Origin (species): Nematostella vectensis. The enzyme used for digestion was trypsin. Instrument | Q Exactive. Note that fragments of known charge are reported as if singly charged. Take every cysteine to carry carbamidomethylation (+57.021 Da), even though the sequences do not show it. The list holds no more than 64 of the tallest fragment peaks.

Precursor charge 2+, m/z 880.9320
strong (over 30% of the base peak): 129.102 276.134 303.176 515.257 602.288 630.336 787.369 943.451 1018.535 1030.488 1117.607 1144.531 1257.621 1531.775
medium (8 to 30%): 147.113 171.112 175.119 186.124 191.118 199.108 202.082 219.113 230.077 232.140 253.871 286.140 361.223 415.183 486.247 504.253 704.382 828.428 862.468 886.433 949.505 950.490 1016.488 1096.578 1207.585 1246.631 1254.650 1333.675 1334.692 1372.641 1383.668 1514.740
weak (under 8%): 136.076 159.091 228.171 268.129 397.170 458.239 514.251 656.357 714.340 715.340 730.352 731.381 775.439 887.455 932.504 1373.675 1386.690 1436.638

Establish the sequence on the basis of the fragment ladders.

Precursor: m/z 880.9320; charge: 2+; neutral mass: 1759.849 Da.

y ions, from the C-terminus, starting at water plus a proton (19.018):
y1 175.119: +156.101 = R
y2 232.140: +57.021 = G
y3 303.176: +71.036 = A
y5 515.257: +212.081 = possibly D + P
y6 602.288: +87.031 = S
y7 730.352: +128.064 = Q
y8 787.369: +57.017 = G
y9 886.433: +99.064 = V
y10 943.451: +57.018 = G
y11 1030.488: +87.037 = S
y12 1144.531: +114.043 = N
y13 1257.621: +113.090 = L/I
y14 1372.641: +115.020 = D
From the final y ion to the full peptide (MH+): 388.22 = a stretch that the mass alone does not identify

b ladder, starting at 1.007 for a proton, read from the N-terminus:
b2 219.113: +218.106 = possibly A + F
b3 276.134: +57.021 = G

The complement of y 1372.641 lies 113.09 from b 276.134: L/I

These steps get as far as <218.106>GLDLNSGVGQS<212.081>AGR, leaving the gaps open. Mass does not tell L from I, so L stands for either.

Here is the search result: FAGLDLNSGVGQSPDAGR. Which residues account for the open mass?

The gap of 218.106 is FA, calculated 218.106.
The gap of 212.081 is PD, calculated 212.080.
Calculated mass 1759.849 Da; observed 1759.849 Da.

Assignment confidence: 0.99
Explained peaks:
* 175.119 = y1
* 232.140 = y2
* 303.176 = y3
* 515.257 = y5
* 602.288 = y6
* 730.352 = y7
* 787.369 = y8
* 886.433 = y9
* 943.451 = y10
* 1030.488 = y11
* 1144.531 = y12
* 1257.621 = y13
* 1372.641 = y14
* 219.113 = b2
* 276.134 = b3
* 714.340 = b7-NH3
* 191.118 = a2
* 171.112 = GL internal
* 202.082 = NS internal
* 286.140 = GLD internal